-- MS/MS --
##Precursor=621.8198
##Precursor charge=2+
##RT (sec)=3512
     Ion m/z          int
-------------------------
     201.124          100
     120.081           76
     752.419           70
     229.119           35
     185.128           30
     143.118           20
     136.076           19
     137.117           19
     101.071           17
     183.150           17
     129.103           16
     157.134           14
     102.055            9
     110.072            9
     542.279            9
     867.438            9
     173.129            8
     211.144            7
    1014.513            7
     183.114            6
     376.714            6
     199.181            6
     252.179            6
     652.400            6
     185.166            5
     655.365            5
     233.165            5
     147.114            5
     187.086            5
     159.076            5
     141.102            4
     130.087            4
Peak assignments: 185.128 [y1], 542.279 [y4], 655.365 [y5], 752.419 [y6], 376.714 [y6(2+)], 867.438 [y7], 1014.513 [y8], 229.119 [b2], 201.124 [a2], 183.150 [int PI-CO], 211.144 [int PI], 102.055 [imm E], 120.081 [imm F]
Top candidate: DLFDPIIEDR[Label:13C(6)15N(4)], 0.99
Modified residues: a heavy SILAC label on R10
Theoretical neutral mass: 1241.6167 Da
Precursor mass error: +6.7 ppm
Explained intensity: 68%
Bonds covered: 6 of 9
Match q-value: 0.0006
From protein: Creatine kinase B-type (CKB, P12277)
Location: 87-96
Order not shown by the fragments: D1-L2, I7-D9

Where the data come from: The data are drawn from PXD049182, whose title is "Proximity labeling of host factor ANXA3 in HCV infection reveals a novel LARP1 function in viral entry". Recorded for this sample: organism: Homo sapiens; hepatitis C virus; strain: Huh7.5; material: cell lysate streptavidin pull-down; extract: biotinylated proteins, streptavidin enrichment, in-gel trypsin digest. The digest was prepared with trypsin. Instrument = Q Exactive; fragmentation = HCD.